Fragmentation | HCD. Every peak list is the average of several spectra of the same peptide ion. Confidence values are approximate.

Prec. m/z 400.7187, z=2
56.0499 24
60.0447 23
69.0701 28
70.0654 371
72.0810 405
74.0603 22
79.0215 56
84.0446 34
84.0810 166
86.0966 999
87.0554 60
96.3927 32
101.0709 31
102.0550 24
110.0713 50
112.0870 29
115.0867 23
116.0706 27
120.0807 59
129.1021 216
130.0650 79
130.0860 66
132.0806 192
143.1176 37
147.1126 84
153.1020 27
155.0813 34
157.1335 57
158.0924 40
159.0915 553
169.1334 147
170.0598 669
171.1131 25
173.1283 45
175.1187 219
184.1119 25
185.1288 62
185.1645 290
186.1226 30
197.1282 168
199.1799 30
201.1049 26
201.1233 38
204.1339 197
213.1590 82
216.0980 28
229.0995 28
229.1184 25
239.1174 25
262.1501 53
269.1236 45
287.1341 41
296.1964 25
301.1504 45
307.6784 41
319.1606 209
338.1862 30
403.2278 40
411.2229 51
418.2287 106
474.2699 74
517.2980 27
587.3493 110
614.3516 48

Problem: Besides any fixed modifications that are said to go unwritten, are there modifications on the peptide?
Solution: Yes. To report: deamidation on N5.

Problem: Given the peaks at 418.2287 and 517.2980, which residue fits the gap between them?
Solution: The residue mass of valine (V) is 99.0684, which matches the gap of 99.0693.

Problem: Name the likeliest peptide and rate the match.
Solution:
- WPVVN(+0.98)GK	99%

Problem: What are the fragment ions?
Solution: 70.0654: imm(P), 72.0810: imm(V), 84.0810: imm(K-NH3), 129.1021: y1-H2O, 130.0860: y1-NH3, 147.1126: y1, 159.0915: imm(W), 186.1226: y2-H2O, 201.1049: y4-NH3(2+), 204.1339: y2, 296.1964: int(PVV), 301.1504: y3-H2O, 307.6784: y6(2+), 319.1606: y3, 411.2229: int(PVVN(+0.98)), 418.2287: y4, 517.2980: y5, 614.3516: y6

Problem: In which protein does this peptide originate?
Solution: Periplasmic nitrate reductase (napA, P33937), residues 658 to 664.

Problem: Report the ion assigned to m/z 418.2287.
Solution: m/z 418.2287 corresponds to y4, i.e. the last 4 residues (VNGK), charge 1+.